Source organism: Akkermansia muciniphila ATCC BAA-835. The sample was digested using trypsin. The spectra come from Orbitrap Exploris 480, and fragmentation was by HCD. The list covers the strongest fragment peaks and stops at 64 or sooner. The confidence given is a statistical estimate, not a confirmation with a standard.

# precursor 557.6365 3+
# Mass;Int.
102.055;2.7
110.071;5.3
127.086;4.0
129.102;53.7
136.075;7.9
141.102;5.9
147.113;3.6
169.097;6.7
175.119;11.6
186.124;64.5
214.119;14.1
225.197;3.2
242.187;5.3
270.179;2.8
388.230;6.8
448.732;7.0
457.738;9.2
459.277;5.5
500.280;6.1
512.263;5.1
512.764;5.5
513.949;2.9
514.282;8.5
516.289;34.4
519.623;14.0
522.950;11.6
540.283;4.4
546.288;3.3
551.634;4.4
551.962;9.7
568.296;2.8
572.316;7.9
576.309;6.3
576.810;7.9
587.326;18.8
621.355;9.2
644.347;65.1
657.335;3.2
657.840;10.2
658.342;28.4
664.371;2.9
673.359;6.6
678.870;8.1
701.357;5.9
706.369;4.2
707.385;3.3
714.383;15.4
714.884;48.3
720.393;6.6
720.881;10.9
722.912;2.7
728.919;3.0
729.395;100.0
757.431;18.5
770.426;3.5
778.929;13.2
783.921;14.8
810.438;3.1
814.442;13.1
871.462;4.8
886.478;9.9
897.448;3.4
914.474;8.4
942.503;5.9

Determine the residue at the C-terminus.
The residue is arginine (R).

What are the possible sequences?
NVTDRAKELGAGAVNR
Confidence: near certain

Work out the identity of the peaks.
102.055 -> E immonium | 175.119 -> y1+ | 186.124 -> a2+ | 214.119 -> b2+ | 388.230 -> y3+ | 448.732 -> b8-H2O++ | 457.738 -> b8++ | 514.282 -> b9++ | 516.289 -> y5+ | 519.623 -> y15+++ | 551.634 -> parent-H2O+++ | 551.962 -> parent-NH3+++ | 587.326 -> y6+ | 621.355 -> y12++ | 644.347 -> y7+ | 657.335 -> b6+ | 678.870 -> y13++ | 720.393 -> y14-H2O++ | 720.881 -> y14-NH3++ | 729.395 -> y14++ | 757.431 -> y8+ | 778.929 -> y15++ | 886.478 -> y9+ | 897.448 -> b8-NH3+ | 914.474 -> b8+